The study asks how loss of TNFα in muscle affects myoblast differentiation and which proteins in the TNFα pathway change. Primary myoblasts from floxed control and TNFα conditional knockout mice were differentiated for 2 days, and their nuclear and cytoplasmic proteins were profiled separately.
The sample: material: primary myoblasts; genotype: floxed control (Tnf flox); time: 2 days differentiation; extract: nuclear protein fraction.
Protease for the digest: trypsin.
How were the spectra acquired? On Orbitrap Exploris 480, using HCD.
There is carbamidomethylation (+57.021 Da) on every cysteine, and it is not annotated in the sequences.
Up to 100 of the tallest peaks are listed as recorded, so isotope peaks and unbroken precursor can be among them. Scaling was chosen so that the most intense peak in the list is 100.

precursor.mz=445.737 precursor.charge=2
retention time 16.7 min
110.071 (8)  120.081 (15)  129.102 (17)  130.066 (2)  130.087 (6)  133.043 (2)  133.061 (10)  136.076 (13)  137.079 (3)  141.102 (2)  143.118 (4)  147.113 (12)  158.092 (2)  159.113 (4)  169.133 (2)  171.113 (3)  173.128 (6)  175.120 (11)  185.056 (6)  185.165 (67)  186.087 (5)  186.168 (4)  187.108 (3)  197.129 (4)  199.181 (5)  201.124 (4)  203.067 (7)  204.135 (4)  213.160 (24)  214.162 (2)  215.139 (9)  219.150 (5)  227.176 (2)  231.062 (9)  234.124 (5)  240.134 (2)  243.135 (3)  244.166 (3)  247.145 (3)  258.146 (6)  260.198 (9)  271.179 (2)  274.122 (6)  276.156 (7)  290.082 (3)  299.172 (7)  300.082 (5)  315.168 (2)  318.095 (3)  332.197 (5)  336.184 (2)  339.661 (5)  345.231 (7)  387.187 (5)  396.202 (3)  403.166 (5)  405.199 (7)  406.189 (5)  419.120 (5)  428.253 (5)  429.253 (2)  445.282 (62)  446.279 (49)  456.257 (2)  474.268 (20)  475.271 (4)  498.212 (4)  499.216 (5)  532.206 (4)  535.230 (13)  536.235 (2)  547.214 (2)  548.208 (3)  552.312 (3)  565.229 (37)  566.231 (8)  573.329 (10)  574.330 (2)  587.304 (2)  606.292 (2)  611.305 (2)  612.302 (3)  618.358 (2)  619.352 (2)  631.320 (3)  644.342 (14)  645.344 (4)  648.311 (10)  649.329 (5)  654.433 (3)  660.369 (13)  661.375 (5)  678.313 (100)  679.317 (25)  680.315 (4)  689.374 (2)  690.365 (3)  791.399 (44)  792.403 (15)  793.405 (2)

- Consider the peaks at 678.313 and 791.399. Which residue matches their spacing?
  Taking the difference yields 113.086, in agreement with leucine or isoleucine (L/I), residue mass 113.084.

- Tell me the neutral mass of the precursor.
  889.459 Da, found by subtracting 1.00728 from the m/z and multiplying the difference by 2.

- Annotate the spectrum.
  678.31: y(5)
185.17: a(2)
791.40: y(6)
565.23: y(4)
679.32: y(5) isotope
213.16: b(2)
129.10: y(1)-H2O
792.40: y(6) isotope
147.11: y(1)
566.23: y(4) isotope
276.16: y(2)
405.20: y(3)
274.12: IC internal
258.15: y(2)-H2O
130.09: y(1)-NH3
199.18: LI-CO internal
339.66: y(5)^2+
403.17: ICE internal
387.19: y(3)-H2O
532.21: ICEE internal
186.17: a(2) isotope
680.32: y(5) 2nd isotope
290.08: CE internal
548.21: y(4)-NH3
396.20: y(6)^2+
547.21: y(4)-H2O
227.18: LI internal
214.16: b(2) isotope
793.41: y(6) 2nd isotope
133.04: immonium C(cam)

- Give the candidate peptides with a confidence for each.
  VLICEEK (firm, 99%)